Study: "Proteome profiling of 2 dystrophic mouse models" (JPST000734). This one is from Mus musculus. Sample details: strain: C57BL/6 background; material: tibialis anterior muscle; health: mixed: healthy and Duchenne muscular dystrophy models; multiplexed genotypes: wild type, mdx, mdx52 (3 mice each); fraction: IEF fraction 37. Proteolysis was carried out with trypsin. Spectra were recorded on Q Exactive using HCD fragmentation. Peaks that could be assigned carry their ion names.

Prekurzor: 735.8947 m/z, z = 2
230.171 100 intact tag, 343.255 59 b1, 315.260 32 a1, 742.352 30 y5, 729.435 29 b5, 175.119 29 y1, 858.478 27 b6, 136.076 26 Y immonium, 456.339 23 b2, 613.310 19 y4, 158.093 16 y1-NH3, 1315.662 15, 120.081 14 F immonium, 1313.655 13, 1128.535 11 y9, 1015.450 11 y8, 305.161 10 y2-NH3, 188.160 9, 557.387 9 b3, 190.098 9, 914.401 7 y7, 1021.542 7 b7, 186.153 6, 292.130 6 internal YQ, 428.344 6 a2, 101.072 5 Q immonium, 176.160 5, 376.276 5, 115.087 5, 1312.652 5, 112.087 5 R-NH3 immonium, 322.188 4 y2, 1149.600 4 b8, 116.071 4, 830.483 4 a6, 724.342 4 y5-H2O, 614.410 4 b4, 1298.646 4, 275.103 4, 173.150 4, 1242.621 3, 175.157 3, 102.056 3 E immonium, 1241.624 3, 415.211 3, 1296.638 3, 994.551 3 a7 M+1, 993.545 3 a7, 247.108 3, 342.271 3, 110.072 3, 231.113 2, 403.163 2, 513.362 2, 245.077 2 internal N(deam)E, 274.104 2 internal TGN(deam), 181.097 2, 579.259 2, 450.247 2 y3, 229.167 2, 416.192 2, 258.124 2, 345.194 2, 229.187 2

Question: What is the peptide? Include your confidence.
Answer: (tmt)-LITGN(deam)EYQFR (confidence 0.99)

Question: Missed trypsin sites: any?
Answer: There are none.

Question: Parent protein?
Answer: Titin (Ttn, A2ASS6), residues 29905 to 29914.

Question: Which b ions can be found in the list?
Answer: b1, b2, b3, b4, b5, b6, b7 and b8.